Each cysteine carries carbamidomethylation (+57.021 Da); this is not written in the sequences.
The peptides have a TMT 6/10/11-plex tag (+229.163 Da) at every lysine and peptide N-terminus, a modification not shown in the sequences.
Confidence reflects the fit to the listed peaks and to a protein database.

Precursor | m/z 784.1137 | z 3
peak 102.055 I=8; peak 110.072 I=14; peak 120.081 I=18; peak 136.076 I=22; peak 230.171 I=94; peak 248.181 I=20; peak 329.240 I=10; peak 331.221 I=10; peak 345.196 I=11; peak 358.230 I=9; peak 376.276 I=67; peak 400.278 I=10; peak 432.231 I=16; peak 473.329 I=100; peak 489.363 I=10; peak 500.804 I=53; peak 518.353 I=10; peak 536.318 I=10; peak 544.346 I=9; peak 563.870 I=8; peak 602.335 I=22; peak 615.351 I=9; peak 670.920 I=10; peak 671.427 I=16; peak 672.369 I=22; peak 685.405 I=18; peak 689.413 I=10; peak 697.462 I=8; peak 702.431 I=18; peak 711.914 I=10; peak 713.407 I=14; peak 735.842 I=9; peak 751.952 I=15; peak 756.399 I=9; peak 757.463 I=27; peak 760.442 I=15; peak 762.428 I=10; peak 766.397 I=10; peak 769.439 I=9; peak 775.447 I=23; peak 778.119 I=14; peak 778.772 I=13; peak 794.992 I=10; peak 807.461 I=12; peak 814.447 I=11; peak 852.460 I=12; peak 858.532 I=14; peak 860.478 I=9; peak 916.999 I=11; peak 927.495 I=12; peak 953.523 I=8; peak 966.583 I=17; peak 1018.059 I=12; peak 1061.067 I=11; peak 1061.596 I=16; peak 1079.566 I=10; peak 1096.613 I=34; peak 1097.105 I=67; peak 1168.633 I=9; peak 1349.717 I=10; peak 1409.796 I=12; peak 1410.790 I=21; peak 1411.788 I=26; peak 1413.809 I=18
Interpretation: SAYYKPLLSAEEAAK plus a sodium ion in place of a proton (+21.982 Da), site not determined
P(correct): 0.30
Measured neutral mass: 2349.319 Da
Explained peaks:
peak 102.055 I=8 "Imm-E"; peak 110.072 I=14 "n/a"; peak 120.081 I=18 "n/a"; peak 136.076 I=22 "Imm-Y"; peak 230.171 I=94 "whole tag"; peak 248.181 I=20 "n/a"; peak 329.240 I=10 "n/a"; peak 331.221 I=10 "n/a"; peak 345.196 I=11 "n/a"; peak 358.230 I=9 "n/a"; peak 376.276 I=67 "y1"; peak 400.278 I=10 "n/a"; peak 432.231 I=16 "n/a"; peak 473.329 I=100 "n/a"; peak 489.363 I=10 "n/a"; peak 500.804 I=53 "n/a"; peak 518.353 I=10 "y3"; peak 536.318 I=10 "b5²⁺"; peak 544.346 I=9 "n/a"; peak 563.870 I=8 "n/a"; peak 602.335 I=22 "n/a"; peak 615.351 I=9 "n/a"; peak 670.920 I=10 "n/a"; peak 671.427 I=16 "n/a"; peak 672.369 I=22 "n/a"; peak 685.405 I=18 "n/a"; peak 689.413 I=10 "b8-NH3²⁺"; peak 697.462 I=8 "n/a"; peak 702.431 I=18 "n/a"; peak 711.914 I=10 "n/a"; peak 713.407 I=14 "n/a"; peak 735.842 I=9 "n/a"; peak 751.952 I=15 "n/a"; peak 756.399 I=9 "n/a"; peak 757.463 I=27 "n/a"; peak 760.442 I=15 "n/a"; peak 762.428 I=10 "n/a"; peak 766.397 I=10 "n/a"; peak 769.439 I=9 "n/a"; peak 775.447 I=23 "n/a"; peak 778.119 I=14 "prec-H2O³⁺"; peak 778.772 I=13 "n/a"; peak 794.992 I=10 "n/a"; peak 807.461 I=12 "n/a"; peak 814.447 I=11 "n/a"; peak 852.460 I=12 "n/a"; peak 858.532 I=14 "n/a"; peak 860.478 I=9 "n/a"; peak 916.999 I=11 "b12²⁺"; peak 927.495 I=12 "n/a"; peak 953.523 I=8 "n/a"; peak 966.583 I=17 "n/a"; peak 1018.059 I=12 "n/a"; peak 1061.067 I=11 "n/a"; peak 1061.596 I=16 "n/a"; peak 1079.566 I=10 "n/a"; peak 1096.613 I=34 "n/a"; peak 1097.105 I=67 "n/a"; peak 1168.633 I=9 "n/a"; peak 1349.717 I=10 "n/a"; peak 1409.796 I=12 "n/a"; peak 1410.790 I=21 "n/a"; peak 1411.788 I=26 "n/a"; peak 1413.809 I=18 "n/a"

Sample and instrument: The sample derives from Rattus norvegicus. Experimental condition: material: adenohypophysis; multiplexed conditions: negative control and GnRH (gonadorelin) treated. For digestion, trypsin was used. The instrument in this experiment was Q Exactive HF; ions were fragmented by HCD.